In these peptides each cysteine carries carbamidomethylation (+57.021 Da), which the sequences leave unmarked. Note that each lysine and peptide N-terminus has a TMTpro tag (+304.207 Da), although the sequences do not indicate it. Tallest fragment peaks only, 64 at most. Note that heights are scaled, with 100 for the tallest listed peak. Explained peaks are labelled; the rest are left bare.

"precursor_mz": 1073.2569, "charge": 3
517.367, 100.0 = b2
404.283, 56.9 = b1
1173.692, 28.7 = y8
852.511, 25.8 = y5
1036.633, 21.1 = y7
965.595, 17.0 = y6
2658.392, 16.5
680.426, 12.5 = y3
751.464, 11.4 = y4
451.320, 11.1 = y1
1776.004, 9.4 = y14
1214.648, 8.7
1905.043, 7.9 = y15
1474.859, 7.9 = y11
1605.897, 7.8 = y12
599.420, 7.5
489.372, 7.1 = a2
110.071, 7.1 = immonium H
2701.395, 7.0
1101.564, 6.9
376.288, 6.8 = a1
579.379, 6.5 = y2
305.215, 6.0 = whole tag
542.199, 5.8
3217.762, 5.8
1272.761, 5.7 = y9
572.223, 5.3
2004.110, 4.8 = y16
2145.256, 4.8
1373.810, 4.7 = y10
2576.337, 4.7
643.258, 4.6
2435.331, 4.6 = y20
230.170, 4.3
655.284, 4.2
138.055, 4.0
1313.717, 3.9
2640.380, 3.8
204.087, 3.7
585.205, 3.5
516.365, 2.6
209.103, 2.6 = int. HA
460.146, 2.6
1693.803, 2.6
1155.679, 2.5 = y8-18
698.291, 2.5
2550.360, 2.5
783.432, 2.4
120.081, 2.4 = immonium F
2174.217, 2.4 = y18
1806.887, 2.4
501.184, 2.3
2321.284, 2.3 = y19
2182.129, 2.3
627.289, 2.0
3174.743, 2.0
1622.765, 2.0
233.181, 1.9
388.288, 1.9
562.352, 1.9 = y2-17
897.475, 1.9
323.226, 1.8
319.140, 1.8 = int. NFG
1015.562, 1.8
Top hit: VIHENFGIVEGLMTTVHAITATQK (0.90)
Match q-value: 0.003 | From protein: glyceraldehyde-3-phosphate dehydrogenase (phosphorylating) (AABR07025010.1, D3ZGY4) | Protein positions: 34-57 | Neutral mass: 3216.749 Da

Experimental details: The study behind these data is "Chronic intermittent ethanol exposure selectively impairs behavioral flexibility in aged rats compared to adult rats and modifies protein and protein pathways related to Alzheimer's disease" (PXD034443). The material is from Rattus norvegicus. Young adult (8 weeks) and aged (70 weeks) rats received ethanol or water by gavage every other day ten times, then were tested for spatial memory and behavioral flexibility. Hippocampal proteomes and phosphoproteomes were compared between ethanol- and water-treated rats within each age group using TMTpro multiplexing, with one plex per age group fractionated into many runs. Sample details: material: hippocampus; time: aged (70 weeks old at start); tmt mix: ethanol gavage and water gavage rats; fraction: 5. The digesting enzyme was trypsin. Instrument of acquisition: Q Exactive HF.